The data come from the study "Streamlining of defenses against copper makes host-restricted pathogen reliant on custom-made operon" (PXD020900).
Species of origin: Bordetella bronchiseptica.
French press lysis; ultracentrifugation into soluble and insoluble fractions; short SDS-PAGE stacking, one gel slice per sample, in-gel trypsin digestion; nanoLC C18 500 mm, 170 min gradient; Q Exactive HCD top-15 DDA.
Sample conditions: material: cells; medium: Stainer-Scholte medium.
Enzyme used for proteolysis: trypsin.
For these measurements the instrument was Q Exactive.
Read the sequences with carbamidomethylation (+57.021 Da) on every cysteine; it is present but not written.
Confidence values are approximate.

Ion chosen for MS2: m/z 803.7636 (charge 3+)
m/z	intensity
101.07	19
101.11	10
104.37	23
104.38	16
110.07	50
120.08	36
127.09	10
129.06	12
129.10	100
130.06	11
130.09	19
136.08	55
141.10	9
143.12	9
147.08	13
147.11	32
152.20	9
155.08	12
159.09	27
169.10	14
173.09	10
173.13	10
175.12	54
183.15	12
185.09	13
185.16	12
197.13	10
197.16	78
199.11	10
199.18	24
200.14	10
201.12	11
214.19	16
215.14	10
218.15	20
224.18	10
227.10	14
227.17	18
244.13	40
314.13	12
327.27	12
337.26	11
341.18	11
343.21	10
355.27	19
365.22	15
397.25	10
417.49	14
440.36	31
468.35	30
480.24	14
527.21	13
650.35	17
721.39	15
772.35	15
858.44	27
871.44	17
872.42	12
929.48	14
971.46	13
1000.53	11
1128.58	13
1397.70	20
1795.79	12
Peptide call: KILIPTDGSSPATQAAHAGIDFAK [99%]
Mods: none; Calculated mass: 2408.2700 Da; Precursor mass error: -0.4 ppm; Bond coverage: 13 of 23; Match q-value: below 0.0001; Protein match: Universal stress family protein (L490_0741, A0ABR4RGP6); Protein's organism: Bordetella bronchiseptica; Precursor neutral mass: 2408.269 Da; Residues the ladder does not order: K1-L3, P5-T6, D7-S10, P11-T13, Q14-A15, G19-I20
Peaks accounted for:
101.07	19	imm(Q)
101.11	10	a1
104.37	23	n/a
104.38	16	n/a
110.07	50	imm(H)
120.08	36	imm(F)
127.09	10	n/a
129.06	12	n/a
129.10	100	y1-H2O
130.06	11	n/a
130.09	19	y1-NH3
136.08	55	n/a
141.10	9	n/a
143.12	9	n/a
147.08	13	n/a
147.11	32	y1
152.20	9	n/a
155.08	12	n/a
159.09	27	n/a
169.10	14	n/a
173.09	10	n/a
173.13	10	n/a
175.12	54	n/a
183.15	12	n/a
185.09	13	n/a
185.16	12	n/a
197.13	10	n/a
197.16	78	n/a
199.11	10	n/a
199.18	24	n/a
200.14	10	y2-H2O
201.12	11	y2-NH3
214.19	16	a2
215.14	10	n/a
218.15	20	y2
224.18	10	b2-H2O
227.10	14	n/a
227.17	18	n/a
244.13	40	n/a
314.13	12	int(PTD)
327.27	12	a3
337.26	11	b3-H2O
341.18	11	n/a
343.21	10	n/a
355.27	19	b3
365.22	15	y3
397.25	10	n/a
417.49	14	n/a
440.36	31	a4
468.35	30	b4
480.24	14	y4
527.21	13	n/a
650.35	17	y6
721.39	15	y7
772.35	15	n/a
858.44	27	y8
871.44	17	n/a
872.42	12	y18^2
929.48	14	y9
971.46	13	y20^2
1000.53	11	n/a
1128.58	13	y11
1397.70	20	y14
1795.79	12	n/a